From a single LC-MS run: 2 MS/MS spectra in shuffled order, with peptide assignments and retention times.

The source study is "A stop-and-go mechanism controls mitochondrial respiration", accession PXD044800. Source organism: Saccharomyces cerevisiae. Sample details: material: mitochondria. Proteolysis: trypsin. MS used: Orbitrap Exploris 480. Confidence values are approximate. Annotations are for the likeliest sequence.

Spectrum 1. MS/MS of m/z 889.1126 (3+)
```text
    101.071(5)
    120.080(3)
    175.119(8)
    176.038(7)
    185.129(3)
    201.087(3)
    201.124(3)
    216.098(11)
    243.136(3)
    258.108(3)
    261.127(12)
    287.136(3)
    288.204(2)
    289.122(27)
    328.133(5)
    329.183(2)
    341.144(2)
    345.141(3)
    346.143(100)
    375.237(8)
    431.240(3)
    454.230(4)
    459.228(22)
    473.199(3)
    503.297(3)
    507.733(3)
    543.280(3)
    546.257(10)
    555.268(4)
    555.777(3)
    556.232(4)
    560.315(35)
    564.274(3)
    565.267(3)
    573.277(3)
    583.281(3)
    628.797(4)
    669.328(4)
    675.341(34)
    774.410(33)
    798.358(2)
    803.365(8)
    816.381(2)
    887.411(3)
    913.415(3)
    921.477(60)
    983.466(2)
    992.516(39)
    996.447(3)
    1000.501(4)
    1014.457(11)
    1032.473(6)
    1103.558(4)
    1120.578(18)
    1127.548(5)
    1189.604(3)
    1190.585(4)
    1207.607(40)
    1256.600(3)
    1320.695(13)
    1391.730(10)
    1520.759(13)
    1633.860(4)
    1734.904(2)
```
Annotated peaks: 175.119 is y1; 288.204 is y2; 375.237 is y3; 503.297 is y4; 560.315 is y5; 675.341 is y6; 774.410 is y7; 921.477 is y8; 992.516 is y9; 1120.578 is y10; 1207.607 is y11; 1320.695 is y12; 1391.730 is y13; 1520.759 is y14; 1633.860 is y15; 1734.904 is y16; 176.038 is b1; 289.122 is b2; 346.143 is b3; 459.228 is b4; 546.257 is b5; 803.365 is b7; 1032.473 is b9; 1103.558 is y10-17; 1189.604 is y11-18; 1190.585 is y11-17; 328.133 is b3-18; 913.415 is b8-18; 1014.457 is b9-18; 1127.548 is b10-18; 261.127 is a2; 185.129 is int(AL); 201.087 is int(EA); 201.124 is int(LS); 216.098 is int(SQ); 243.136 is int(IE); 258.108 is int(QE); 287.136 is int(SQA); 329.183 is int(LSQ); 345.141 is int(SQE); 473.199 is int(SQEQ); 101.071 is imm Q; 120.080 is imm F
ID: [Formyl]-M[Oxidation]LGLSQEQTIEALSQAFVDGQSLR (prob. 90%)
tR = 155.0 min

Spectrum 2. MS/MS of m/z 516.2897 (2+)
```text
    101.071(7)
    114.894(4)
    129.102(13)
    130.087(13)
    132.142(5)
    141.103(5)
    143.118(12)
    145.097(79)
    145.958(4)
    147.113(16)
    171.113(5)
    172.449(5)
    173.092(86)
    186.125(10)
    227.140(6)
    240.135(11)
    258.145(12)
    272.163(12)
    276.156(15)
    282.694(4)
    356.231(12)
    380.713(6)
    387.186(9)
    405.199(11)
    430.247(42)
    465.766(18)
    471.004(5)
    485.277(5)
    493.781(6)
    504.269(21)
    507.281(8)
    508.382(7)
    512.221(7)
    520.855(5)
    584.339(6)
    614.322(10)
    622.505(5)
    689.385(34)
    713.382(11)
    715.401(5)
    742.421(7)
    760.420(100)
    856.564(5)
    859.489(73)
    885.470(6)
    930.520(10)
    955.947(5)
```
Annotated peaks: 147.113 is y1; 276.156 is y2; 405.199 is y3; 504.269 is y4; 689.385 is y5; 760.420 is y6; 380.713 is y6^2; 859.489 is y7; 430.247 is y7^2; 930.520 is y8; 465.766 is y8^2; 173.092 is b2; 272.163 is b3; 885.470 is b8; 129.102 is y1-18; 130.087 is y1-17; 258.145 is y2-18; 387.186 is y3-18; 742.421 is y6-18; 145.097 is a2; 507.281 is parent-18^2; 143.118 is int(AV-28); 171.113 is int(AV); 356.231 is int(VAK[Carbamidomethyl])
ID: TAVAK[Carbamidomethyl]VEEK (prob. 90%)
tR = 23.2 min